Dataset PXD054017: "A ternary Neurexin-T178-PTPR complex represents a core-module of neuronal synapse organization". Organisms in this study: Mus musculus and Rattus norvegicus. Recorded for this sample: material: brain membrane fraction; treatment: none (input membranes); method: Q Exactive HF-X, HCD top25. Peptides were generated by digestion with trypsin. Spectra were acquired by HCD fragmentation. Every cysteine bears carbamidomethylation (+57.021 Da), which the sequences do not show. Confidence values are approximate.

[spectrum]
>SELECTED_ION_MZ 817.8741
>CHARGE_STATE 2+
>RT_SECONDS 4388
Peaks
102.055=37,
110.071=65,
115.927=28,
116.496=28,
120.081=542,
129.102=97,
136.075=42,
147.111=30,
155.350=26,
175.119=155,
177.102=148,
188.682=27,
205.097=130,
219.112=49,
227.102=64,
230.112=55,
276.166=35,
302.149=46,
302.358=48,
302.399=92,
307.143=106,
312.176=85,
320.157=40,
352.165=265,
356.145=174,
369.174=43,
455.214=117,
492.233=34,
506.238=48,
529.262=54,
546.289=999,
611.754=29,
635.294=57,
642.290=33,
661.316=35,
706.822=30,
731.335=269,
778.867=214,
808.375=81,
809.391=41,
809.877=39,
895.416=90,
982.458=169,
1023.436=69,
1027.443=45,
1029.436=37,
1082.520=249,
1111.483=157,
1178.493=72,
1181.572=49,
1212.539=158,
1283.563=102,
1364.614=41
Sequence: GFFATESSFDPHHR [0.99]
Modifications: none
Formula: C74H99N21O22
Calculated mass: 1633.7274 Da
Error: +3.8 ppm
Bond coverage: 9 of 13
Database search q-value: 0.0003
Stretches of unproven order: G1-F2, E6-S7, S8-F9, P11-H12
What each peak is: 102.055 is immonium E, 110.071 is immonium H, 120.081 is immonium F, 175.119 is y1, 177.102 is a2, 205.097 is b2, 219.112 is internal FA, 302.149 is internal FAT-H2O, 312.176 is y2, 320.157 is internal FAT, 352.165 is b3, 506.238 is b5-H2O, 529.262 is y4-NH3, 546.289 is y4, 642.290 is y11++, 661.316 is y5, 706.822 is y12-H2O++, 895.416 is y7, 1111.483 is y9, 1212.539 is y10, 1283.563 is y11